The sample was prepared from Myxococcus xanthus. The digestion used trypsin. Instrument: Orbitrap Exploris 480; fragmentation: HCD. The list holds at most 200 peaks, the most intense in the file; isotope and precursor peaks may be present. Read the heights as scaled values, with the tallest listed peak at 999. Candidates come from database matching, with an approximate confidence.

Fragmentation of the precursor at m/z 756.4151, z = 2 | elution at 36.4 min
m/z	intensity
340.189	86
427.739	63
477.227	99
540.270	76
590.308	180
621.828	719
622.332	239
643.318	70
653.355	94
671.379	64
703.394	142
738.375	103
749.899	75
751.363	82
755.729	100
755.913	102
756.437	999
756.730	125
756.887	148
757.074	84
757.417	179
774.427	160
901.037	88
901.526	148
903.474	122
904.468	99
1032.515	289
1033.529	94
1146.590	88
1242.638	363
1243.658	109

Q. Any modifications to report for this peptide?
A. None to report.

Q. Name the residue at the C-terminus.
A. Arginine, symbol R.

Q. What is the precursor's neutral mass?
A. Evaluating 2 × (m/z − 1.00728) gives 1510.816 Da.

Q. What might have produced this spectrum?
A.
* LGVPLEEALINMGR (confidence 99%)

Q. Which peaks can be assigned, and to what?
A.
internal-PLE	340.189
y4	477.227
internal-PLEEA	540.270
y5	590.308
y11^2	621.828
y11^2 M+1	622.332
internal-PLEEAL	653.355
y6	703.394
y7	774.427
y8	903.474
y9	1032.515
y11	1242.638

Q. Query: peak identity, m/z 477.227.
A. The ion at m/z 477.227 is y4, corresponding to the last 4 residues (NMGR), charge 1+.